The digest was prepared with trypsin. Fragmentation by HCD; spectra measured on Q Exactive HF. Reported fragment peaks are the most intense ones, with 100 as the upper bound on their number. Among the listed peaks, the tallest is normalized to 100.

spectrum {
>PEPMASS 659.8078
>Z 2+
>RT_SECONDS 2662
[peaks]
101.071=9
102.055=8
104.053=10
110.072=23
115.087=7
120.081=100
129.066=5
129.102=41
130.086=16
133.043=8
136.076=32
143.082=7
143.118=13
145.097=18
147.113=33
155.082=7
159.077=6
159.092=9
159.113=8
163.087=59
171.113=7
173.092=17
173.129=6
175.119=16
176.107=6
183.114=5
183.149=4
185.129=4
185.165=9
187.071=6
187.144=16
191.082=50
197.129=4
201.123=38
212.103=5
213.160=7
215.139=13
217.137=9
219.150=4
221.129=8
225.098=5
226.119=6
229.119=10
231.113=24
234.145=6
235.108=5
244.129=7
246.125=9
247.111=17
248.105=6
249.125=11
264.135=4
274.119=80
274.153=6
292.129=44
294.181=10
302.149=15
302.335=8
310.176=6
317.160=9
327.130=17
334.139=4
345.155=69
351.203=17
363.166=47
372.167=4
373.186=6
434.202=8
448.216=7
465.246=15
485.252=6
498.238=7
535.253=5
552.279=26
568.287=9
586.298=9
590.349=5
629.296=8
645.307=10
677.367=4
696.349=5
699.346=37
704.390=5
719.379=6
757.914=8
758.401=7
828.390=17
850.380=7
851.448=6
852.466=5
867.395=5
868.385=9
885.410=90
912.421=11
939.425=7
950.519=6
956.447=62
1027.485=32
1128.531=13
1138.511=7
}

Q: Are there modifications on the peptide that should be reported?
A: Yes; carbamylation on the N-terminus.

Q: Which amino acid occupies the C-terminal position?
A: It is lysine (K).

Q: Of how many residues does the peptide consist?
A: 12 residues long.

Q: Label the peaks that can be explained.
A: {"147.113": "y1 +K", "294.181": "y2 +F", "351.203": "y3 +G", "465.246": "y4 +N", "552.279": "y5 +S", "699.346": "y6 +F", "828.390": "y7 +E", "885.410": "y8 +G", "956.447": "y9 +A", "1027.485": "y10 +A", "1128.531": "y11 +T", "191.082": "b1 +(carb)-F", "292.129": "b2 +T", "363.166": "b3 +A", "434.202": "b4 +A", "129.102": "y1-H2O", "130.086": "y1-NH3", "448.216": "y4-NH3", "535.253": "y5-NH3", "867.395": "y8-H2O", "868.385": "y8-NH3", "939.425": "y9-NH3", "274.119": "b2-H2O", "345.155": "b3-H2O", "163.087": "a1", "264.135": "a2", "101.071": "internal AG-CO", "115.087": "internal AA-CO", "129.066": "internal AG", "143.082": "internal AA", "145.097": "internal TA-CO", "155.082": "internal TA-H2O", "159.077": "internal GE-CO", "173.092": "internal TA", "187.071": "internal GE", "226.119": "internal TAA-H2O", "235.108": "internal FS", "244.129": "internal TAA", "334.139": "internal GEF", "102.055": "imm E", "120.081": "imm F"}

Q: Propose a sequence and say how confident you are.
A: (carb)-FTAAGEFSNGFK - probable

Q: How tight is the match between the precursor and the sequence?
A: The theoretical m/z is 659.8068, which gives an error of +1.6 ppm.

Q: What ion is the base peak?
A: The peak at m/z 120.081 is the ion imm F, which here means the immonium ion of phenylalanine.

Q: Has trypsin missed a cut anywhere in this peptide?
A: No, none.

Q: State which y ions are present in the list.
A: y1, y2, y3, y4, y5, y6, y7, y8, y9, y10 and y11.